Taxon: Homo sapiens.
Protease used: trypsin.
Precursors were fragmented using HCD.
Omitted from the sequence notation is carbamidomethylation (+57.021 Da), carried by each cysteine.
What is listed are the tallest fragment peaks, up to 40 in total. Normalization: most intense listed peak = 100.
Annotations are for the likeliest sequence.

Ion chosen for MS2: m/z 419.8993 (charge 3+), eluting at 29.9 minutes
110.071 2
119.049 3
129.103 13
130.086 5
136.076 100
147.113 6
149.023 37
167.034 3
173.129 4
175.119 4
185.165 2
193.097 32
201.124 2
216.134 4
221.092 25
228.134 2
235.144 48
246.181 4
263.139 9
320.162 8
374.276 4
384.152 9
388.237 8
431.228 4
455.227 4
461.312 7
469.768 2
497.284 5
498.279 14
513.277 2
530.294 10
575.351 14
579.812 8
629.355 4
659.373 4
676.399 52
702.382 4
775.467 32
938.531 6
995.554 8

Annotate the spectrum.
* 147.113 = y1 +K
* 246.181 = y2 +V
* 374.276 = y3 +K
* 461.312 = y4 +S
* 575.351 = y5 +N
* 676.399 = y6 +T
* 775.467 = y7 +V
* 388.237 = y7 2+
* 938.531 = y8 +Y
* 469.768 = y8 2+
* 995.554 = y9 +G
* 498.279 = y9 2+
* 579.812 = y10 2+ +Y
* 263.139 = b2 +VY
* 320.162 = b3 +G
* 129.103 = y1-H2O
* 130.086 = y1-NH3
* 659.373 = y6-NH3
* 235.144 = a2
* 173.129 = int. VT-CO
* 193.097 = int. YG-CO
* 201.124 = int. VT
* 216.134 = int. SK
* 221.092 = int. YG
* 431.228 = int. TNSK
* 136.076 = Y immonium

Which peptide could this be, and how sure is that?
VYGYVTNSKVK, very strong

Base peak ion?
Ion Y immonium is the peak at m/z 136.076: the immonium ion of tyrosine.

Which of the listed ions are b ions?
b2 and b3.

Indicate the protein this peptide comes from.
Trafficking protein particle complex subunit 2-like protein (TRAPPC2L, Q9UL33), residues 69 to 79.